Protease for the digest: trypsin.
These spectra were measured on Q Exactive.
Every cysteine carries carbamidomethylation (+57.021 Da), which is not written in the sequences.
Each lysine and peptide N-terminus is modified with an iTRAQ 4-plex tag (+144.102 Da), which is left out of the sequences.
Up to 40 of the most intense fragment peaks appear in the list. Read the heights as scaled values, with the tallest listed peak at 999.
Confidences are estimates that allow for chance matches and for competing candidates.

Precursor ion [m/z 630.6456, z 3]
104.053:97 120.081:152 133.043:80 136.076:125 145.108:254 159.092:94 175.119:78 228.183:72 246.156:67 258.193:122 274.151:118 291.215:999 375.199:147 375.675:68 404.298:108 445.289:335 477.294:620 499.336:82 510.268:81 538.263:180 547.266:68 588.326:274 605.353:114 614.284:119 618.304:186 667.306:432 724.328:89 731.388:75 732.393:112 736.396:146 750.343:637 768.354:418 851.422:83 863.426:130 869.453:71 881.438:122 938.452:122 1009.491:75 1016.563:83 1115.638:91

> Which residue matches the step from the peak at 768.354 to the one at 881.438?
For a gap of 113.084, the match is leucine or isoleucine (L/I), with residue mass 113.084.

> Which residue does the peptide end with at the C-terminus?
Lysine, symbol K.

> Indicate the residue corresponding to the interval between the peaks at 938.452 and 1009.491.
Observed 71.039, residue mass 71.037, matched to alanine (A).

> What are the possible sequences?
ETYETLASDMQWK
Chance of being right: 0.99
Could also be: none in contention

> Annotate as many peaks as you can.
104.053 immonium M
136.076 immonium Y
145.108 intact tag
159.092 immonium W
246.156 a_1
274.151 b_1
291.215 y_1
375.199 b_2
477.294 y_2
510.268 a_3
538.263 b_3
588.326 y_3-NH3
605.353 y_3
667.306 b_4
736.396 y_4
750.343 b_5-H2O
768.354 b_5
851.422 y_5
863.426 b_6-H2O
881.438 b_6
938.452 y_6
1009.491 y_7